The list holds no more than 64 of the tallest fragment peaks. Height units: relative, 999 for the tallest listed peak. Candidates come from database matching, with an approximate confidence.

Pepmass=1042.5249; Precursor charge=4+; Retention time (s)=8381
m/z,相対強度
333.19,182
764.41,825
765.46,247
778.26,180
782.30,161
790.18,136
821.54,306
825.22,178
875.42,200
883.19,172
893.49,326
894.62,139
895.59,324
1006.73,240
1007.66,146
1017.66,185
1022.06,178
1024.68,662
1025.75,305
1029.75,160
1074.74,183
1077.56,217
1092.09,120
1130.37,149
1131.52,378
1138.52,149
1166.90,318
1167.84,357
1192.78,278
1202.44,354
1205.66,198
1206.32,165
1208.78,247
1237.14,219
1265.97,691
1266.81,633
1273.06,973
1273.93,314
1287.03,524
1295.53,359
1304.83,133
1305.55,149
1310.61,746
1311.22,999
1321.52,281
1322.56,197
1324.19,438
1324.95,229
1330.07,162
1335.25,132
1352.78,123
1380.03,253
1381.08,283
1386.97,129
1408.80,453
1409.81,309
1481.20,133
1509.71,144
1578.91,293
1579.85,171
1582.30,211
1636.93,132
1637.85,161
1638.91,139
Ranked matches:
  THLSDLDIANQSTLQPIK(+57.02)DIAASVGISEDALEPYGHYK (prob. 0.50)
  THLSDLDIANQSTLQPIKD(+57.02)IAASVGISEDALEPYGHYK (prob. 0.20)
Peak identities (top candidate):
1273.06,y35+++
764.41,y6+
1310.61,y36+++
1265.97,y23++
1287.03,b36+++
1408.80,y12+
1324.19,b25++
1131.52,b20++
1295.53,b24++ or b12+
1167.84,y32+++ or b33+++
1202.44,b22++
893.49,y7+
895.59,b8+
1166.90,b21++
1409.81,y12+ 13C
1578.91,y14+
1321.52,y11+ or y24-NH3++
1192.78,y10+
1208.78,b11+
765.46,y6+ 13C
1006.73,y8+
1077.56,y9+
875.42,y7-H2O+
1205.66,y33+++
1074.74,b19++
778.26,b21+++
883.19,y16++ or b25+++
1579.85,y14+ 13C
1330.07,y24++
1637.85,b15+ or b31++
782.30,b7+
1007.66,y8+ 13C
1509.71,b14+
894.62,y7+ 13C
790.18,y14++
1636.93,y30++

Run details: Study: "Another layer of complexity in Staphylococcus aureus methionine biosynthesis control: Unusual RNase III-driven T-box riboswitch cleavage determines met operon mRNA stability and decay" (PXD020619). Organism: Staphylococcus aureus subsp. aureus str. Newman. The digestion used trypsin. Note that fragmentation was by CID. MS2 resolution: low (0.5 m/z tolerance).